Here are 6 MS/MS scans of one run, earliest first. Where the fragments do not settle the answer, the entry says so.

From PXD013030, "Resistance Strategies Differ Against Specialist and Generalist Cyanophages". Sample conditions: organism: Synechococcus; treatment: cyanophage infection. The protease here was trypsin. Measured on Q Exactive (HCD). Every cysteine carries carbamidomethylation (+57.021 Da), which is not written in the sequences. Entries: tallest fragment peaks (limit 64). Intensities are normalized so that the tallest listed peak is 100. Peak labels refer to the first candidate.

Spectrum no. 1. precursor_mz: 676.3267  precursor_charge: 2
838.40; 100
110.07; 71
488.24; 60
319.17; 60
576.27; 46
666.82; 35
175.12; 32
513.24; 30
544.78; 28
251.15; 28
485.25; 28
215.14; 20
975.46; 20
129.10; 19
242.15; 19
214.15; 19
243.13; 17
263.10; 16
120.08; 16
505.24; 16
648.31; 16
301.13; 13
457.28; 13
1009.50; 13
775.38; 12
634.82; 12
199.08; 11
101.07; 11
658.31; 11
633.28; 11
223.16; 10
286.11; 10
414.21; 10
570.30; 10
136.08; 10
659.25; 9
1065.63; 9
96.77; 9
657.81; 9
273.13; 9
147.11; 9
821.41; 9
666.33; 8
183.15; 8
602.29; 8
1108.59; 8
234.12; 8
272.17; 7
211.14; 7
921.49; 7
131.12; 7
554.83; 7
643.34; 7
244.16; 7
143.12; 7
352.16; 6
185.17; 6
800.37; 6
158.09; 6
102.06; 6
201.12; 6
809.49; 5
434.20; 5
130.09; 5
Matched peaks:
175.12	y1
319.17	y3
434.20	y4
505.24	y5
576.27	y6
838.40	y8
975.46	y9
488.24	y9++
544.78	y10++
602.29	y11++
263.10	b2
513.24	b4
775.38	b6
158.09	y1-NH3
485.25	a4
666.82	p-H2O++
223.16	internal-LH-CO
242.15	internal-VAA
251.15	internal-LH
273.13	internal-HY-CO
301.13	internal-HY
414.21	internal-LHY
110.07	immonium H
120.08	immonium F
136.08	immonium Y
Candidates, best first:
#1 FDLHYVAADGSR selected as M+1 (very high, 99%)
Order not shown by the fragments: Y5-V6, G10-S11

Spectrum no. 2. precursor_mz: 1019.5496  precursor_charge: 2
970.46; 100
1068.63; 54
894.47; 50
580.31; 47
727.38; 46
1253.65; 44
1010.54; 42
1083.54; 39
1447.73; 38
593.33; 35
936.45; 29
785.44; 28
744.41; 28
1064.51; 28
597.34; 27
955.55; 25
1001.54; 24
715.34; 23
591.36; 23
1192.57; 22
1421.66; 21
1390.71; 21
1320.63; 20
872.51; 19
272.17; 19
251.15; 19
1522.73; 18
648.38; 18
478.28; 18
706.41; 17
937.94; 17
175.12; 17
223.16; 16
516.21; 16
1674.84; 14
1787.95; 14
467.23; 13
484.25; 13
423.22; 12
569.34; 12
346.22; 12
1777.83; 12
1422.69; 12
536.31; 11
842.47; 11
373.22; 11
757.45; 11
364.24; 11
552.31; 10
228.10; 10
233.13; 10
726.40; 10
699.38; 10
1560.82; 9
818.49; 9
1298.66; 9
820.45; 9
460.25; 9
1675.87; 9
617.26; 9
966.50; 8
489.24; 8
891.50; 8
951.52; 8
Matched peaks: -
Candidates, best first: unidentified

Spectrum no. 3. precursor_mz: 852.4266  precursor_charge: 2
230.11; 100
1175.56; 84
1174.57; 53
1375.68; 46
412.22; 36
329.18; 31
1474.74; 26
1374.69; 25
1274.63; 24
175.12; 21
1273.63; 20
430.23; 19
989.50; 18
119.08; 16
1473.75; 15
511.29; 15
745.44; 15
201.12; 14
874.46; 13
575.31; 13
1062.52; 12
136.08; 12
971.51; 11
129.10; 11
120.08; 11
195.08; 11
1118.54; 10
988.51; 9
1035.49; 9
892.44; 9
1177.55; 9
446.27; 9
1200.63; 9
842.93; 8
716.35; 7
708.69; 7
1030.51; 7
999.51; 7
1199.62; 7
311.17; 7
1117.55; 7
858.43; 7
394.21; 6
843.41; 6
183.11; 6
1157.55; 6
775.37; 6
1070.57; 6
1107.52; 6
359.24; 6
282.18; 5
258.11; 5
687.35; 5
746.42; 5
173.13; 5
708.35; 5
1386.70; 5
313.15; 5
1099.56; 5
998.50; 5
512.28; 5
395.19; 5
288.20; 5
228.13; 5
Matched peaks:
175.12	y1
288.20	y2
359.24	y3
446.27	y4
575.31	y5
874.46	y8
989.50	y9
1118.54	y10
1175.56	y11
1274.63	y12
1375.68	y13
1474.74	y14
230.11	b2
329.18	b3
430.23	b4
1157.55	y11-H2O
311.17	b3-H2O
412.22	b4-H2O
511.29	b5-H2O
843.41	p-H2O++
173.13	internal-VT-CO
183.11	internal-VT-H2O
201.12	internal-VT
228.13	internal-QV
Candidates, best first:
#1 TQVTVGEN[+0.9840]EGIESALR (high, 95%)
Order not shown by the fragments: T1-Q2, E9-I11

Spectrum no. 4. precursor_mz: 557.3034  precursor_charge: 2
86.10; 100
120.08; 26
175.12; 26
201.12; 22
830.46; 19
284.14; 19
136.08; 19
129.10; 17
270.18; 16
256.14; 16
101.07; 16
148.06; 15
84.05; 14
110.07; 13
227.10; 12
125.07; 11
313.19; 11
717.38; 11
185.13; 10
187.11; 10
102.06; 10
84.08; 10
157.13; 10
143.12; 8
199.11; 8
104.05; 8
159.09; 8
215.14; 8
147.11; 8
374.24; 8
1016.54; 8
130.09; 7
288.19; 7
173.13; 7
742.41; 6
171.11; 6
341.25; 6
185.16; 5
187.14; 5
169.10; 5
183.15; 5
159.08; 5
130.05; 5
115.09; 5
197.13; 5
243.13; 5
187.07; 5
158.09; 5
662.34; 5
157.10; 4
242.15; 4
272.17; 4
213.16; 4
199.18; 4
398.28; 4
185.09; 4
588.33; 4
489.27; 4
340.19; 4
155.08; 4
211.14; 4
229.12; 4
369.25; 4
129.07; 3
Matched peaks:
147.11	y1
374.24	y4
489.27	y5
588.33	y6
717.38	y7
830.46	y8
1016.54	y9
284.14	b2
129.10	y1-H2O
130.09	y1-NH3
256.14	a2
84.05	immonium E-H2O
84.08	immonium K-NH3
86.10	immonium L/I
102.06	immonium E
159.09	immonium W
Candidates, best first:
#1 PWIEVDGGLK (moderate, 70%)
#2 PWIEVDGGIK (very low, 25%)
These differ only by I and L, which have the same mass.

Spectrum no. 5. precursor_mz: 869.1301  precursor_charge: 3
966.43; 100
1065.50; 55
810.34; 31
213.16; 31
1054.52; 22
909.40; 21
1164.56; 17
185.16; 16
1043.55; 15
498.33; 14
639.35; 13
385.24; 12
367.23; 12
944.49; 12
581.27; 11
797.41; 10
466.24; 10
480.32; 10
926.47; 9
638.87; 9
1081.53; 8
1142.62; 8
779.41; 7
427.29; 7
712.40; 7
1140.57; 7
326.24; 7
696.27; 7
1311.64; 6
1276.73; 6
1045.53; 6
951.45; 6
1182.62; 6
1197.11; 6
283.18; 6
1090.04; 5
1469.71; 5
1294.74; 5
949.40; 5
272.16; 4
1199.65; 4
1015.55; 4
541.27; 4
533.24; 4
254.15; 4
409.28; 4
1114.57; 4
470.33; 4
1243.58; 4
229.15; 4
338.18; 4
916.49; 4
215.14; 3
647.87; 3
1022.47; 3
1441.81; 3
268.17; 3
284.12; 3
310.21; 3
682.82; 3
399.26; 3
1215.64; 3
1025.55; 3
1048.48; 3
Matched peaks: -
Candidates, best first: unidentified

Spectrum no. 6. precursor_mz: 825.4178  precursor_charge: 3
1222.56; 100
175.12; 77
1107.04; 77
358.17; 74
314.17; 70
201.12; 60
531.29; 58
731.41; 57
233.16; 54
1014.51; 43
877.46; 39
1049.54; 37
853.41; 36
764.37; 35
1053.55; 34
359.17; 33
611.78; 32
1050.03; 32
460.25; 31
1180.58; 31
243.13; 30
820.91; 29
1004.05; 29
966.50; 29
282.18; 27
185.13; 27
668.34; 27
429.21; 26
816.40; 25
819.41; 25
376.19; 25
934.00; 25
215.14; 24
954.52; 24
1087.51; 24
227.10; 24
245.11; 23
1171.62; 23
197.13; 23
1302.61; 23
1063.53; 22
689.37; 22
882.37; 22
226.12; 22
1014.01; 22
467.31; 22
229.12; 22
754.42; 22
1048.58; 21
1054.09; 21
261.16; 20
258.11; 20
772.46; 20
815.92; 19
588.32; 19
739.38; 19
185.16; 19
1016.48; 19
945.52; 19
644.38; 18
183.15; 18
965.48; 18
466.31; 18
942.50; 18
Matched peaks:
175.12	y1
668.34	y6
739.38	y7
853.41	y8
966.50	y9
1053.55	y10
764.37	y14++
820.91	y15++
877.46	y16++
934.00	y17++
1014.01	y18++
1049.54	y19++
1107.04	y20++
1180.58	y21++
261.16	b2
376.19	b3
1302.61	y12-NH3
358.17	b3-H2O
429.21	b4-H2O
233.16	a2
819.41	p-NH3+++
1014.51	y18++ isotope
Candidates, best first:
#1 IFDACLILHAEHSLNASTFSAR selected as M+1 (very high, 99%)
Order not shown by the fragments: H9-H12, S17-A21